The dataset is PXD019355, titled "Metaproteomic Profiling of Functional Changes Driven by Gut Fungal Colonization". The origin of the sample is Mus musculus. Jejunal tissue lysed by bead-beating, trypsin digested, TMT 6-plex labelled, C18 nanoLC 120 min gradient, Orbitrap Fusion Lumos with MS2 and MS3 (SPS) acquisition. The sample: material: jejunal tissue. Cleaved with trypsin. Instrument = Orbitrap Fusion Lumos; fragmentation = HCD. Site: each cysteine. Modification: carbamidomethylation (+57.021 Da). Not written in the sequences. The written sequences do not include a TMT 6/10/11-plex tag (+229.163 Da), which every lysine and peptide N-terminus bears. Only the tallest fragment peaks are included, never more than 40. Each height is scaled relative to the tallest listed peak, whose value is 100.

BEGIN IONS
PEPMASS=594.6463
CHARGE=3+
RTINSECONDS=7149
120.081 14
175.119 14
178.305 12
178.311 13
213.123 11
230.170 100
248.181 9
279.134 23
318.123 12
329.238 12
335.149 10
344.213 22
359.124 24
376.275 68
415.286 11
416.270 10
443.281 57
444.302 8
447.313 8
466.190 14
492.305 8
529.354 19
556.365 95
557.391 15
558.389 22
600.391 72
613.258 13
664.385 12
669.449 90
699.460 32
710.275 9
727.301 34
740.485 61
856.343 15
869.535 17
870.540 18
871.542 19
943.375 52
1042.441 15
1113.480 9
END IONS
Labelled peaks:
  230.170 intact tag
  556.365 b3
  669.449 b4
  740.485 b5
  443.281 b2
  943.375 y7
  727.301 y5
  344.213 b1
  856.343 y6
  1042.441 y8
  466.190 y3
  175.119 y1
  120.081 immonium F
  613.258 y4
  318.123 y2-17
  415.286 a2
  335.149 y2
  710.275 y5-17
  1113.480 y9
Top hit: NVLLAVSENFMCR - almost certain
Chemical formula: C74[13C]4H129N20[15N]O22S2; Monoisotopic mass: 1780.9167 Da